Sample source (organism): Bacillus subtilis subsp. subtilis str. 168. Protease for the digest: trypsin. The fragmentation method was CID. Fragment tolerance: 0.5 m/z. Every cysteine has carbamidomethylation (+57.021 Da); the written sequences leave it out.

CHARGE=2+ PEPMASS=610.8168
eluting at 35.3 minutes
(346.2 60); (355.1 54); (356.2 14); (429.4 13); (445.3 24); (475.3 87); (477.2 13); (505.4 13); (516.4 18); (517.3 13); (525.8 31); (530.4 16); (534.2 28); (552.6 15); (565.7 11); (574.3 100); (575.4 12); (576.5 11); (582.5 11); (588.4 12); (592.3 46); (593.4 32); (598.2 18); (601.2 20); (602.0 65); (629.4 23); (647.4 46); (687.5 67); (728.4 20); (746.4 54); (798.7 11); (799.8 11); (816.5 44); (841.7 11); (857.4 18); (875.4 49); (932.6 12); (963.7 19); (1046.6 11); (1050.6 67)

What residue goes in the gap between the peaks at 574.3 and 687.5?
Between the peaks lies a gap of 113.2, matching leucine or isoleucine (L/I), for which the residue mass is 113.1.

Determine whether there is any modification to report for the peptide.
No reportable modification.

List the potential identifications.
AVSFEIVEGNR
Confidence in the match: almost certain, 99%

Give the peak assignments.
346.2 is y(3)+, 475.3 is y(4)+, 574.3 is y(5)+, 687.5 is y(6)+, 816.5 is y(7)+, 1050.6 is y(9)+, 525.8 is y(9)++, 534.2 is b(5)+, 647.4 is b(6)+, 746.4 is b(7)+, 875.4 is b(8)+, 932.6 is b(9)+, 1046.6 is b(10)+, 728.4 is b(7)-H2O+, 857.4 is b(8)-H2O+, 602.0 is precursor-H2O++, 575.4 is y(5)+ isotope